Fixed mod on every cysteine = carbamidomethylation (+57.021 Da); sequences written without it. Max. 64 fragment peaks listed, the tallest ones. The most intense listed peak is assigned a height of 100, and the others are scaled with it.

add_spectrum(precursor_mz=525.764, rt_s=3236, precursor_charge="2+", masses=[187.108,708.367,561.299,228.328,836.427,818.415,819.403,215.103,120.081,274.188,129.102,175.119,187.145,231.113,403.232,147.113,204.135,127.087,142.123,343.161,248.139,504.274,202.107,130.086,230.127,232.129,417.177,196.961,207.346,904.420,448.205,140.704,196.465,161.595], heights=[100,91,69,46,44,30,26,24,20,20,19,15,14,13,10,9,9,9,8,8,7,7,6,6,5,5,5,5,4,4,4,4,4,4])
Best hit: DVQFGTEVR (0.99)
Modified residues: none
Matched intensity: 71%
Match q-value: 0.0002
Protein's organism: Kingella kingae
Precursor neutral mass: 1049.513 Da
Residues whose order the peaks leave open: D1-V2
Ions assigned: 175.119 (y1) | 274.188 (y2) | 403.232 (y3) | 504.274 (y4) | 561.299 (y5) | 708.367 (y6) | 836.427 (y7) | 215.103 (b2) | 343.161 (b3) | 818.415 (y7-H2O) | 819.403 (y7-NH3) | 187.108 (a2) | 120.081 (imm F)

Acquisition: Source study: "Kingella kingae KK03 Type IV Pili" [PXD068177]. Sampled organism(s): Kingella kingae PYKK081. Proteomic identification of proteins in purified type IV pili from wild-type Kingella kingae strain KK03, used to find the minor pilins that make up the pilus. A single pilus preparation was analysed; the rest of the study used genetics, adherence, motility and transformation assays. Pili sheared from plate-grown bacteria, ultracentrifuged and ammonium sulfate precipitated; PreOmics iST in-solution LysC/trypsin digestion; nano UPLC on Orbitrap Exploris 480, data-dependent acquisition; MaxQuant search. The digesting enzyme was trypsin. Measurements were performed with Orbitrap Exploris 480 as the instrument.